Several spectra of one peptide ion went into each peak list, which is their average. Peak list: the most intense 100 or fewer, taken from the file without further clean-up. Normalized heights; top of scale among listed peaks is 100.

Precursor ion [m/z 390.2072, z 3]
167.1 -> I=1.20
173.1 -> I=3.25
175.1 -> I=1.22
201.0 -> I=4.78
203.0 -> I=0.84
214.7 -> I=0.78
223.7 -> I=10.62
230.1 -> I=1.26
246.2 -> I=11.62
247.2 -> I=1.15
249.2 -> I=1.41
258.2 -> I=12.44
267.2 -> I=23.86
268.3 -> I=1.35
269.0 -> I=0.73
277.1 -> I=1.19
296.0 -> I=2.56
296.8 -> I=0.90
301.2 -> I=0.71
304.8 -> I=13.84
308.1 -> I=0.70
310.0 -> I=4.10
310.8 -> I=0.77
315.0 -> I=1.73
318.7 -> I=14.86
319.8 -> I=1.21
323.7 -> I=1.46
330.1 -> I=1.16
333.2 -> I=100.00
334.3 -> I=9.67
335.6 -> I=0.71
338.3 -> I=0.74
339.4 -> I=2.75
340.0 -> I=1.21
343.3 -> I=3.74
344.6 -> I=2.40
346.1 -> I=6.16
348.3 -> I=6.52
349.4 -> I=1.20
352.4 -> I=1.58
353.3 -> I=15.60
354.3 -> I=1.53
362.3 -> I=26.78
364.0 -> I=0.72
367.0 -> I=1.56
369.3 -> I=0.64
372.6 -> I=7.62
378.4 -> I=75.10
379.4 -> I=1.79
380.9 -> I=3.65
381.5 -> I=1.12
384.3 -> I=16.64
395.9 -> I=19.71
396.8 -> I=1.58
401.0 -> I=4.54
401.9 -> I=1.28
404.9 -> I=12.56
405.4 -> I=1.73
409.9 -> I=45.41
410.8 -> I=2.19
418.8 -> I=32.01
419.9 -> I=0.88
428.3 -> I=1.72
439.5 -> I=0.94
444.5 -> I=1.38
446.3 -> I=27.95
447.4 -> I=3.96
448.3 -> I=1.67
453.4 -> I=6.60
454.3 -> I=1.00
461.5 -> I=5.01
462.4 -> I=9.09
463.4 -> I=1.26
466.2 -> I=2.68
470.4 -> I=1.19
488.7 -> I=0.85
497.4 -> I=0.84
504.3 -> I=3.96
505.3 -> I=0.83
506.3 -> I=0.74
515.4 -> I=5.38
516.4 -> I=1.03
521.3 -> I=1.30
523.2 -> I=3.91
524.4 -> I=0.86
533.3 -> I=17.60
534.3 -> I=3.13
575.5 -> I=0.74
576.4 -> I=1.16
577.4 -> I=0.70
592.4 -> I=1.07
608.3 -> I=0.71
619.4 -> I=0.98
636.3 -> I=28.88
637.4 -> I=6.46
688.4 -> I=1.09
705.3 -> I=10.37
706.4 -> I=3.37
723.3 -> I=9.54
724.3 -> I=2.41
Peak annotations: y(4)++ (223.7) | y(2) (246.2) | y(5)-H2O++ (258.2) | y(5)++ (267.2) | b(6)++ (318.7) | y(3) (333.2) | b(7)-H2O++ (353.3) | b(7)++ (362.3) | precursor-H2O+++ (384.3) | b(8)-H2O++ (409.9) | b(8)++ (418.8) | y(4) (446.3) | y(4) iso1 (447.4) | b(9)++ (462.4) | b(4) (466.2) | b(5) (523.2) | y(5) (533.3) | y(5) iso1 (534.3) | b(6) (636.3) | b(6) iso1 (637.4) | b(7)-H2O (705.3) | b(7)-H2O iso1 (706.4) | b(7) (723.3) | b(7) iso1 (724.3)
Plausible peptides: {"DNHVGLSLSAR": "99%"}
PTMs: none | Intensity explained: 62% | Cleavages seen: 6 of 10 | Residues the ladder does not order: D1-V4, A10-R11

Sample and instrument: The biological material was derived from Gallus gallus. Acquired with CID fragmentation. Fragment m/z values are accurate only to about 0.5.